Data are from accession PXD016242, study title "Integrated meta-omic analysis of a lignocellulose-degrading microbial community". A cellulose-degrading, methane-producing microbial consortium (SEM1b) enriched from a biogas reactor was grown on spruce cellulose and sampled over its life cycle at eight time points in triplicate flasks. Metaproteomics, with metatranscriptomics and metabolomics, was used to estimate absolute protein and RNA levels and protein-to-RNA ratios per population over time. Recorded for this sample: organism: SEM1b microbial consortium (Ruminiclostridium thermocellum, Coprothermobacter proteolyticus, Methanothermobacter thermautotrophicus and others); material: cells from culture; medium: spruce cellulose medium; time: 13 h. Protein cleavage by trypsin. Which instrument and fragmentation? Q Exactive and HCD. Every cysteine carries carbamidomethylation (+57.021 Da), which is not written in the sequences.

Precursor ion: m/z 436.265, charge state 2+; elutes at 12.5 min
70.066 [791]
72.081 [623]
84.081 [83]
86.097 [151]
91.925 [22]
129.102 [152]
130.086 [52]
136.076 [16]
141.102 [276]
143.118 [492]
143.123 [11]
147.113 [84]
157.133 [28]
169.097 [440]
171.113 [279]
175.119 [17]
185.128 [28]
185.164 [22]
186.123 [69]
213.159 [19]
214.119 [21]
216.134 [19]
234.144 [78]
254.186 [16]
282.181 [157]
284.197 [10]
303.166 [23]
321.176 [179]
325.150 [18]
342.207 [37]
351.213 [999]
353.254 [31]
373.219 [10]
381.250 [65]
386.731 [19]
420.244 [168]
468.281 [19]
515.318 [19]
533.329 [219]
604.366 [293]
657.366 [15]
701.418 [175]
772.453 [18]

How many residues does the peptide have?
9 residues in total.

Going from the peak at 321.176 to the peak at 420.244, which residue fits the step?
The distance between the peaks is 99.068, which fits the residue mass of valine (V), 99.068.

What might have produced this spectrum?
VAPAIVSSK [almost certain]

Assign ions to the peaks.
imm. P = 70.066, imm. V = 72.081, imm. K-17 = 84.081, imm. L/I = 86.097, y_1-18 = 129.102, y_1-17 = 130.086, int(AP-28) = 141.102, a_2 = 143.118, y_1 = 147.113, int(AI-28) = 157.133, int(AP) = 169.097, b_2 = 171.113, int(AI) = 185.128, int(IV-28) = 185.164, int(IV) = 213.159, y_2-18 = 216.134, y_2 = 234.144, int(PAI) = 282.181, int(AIV) = 284.197, y_3-18 = 303.166, y_3 = 321.176, y_7-18^2 = 342.207, y_7^2 = 351.213, int(PAIV) = 381.250, y_8^2 = 386.731, y_4 = 420.244, int(PAIVS) = 468.281, y_5-18 = 515.318, y_5 = 533.329, y_6 = 604.366, y_7 = 701.418, y_8 = 772.453

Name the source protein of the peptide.
Homoserine dehydrogenase (Cthe_1376, A3DF79, Acetivibrio thermocellus), residues 258 to 266.

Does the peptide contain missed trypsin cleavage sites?
The peptide contains none.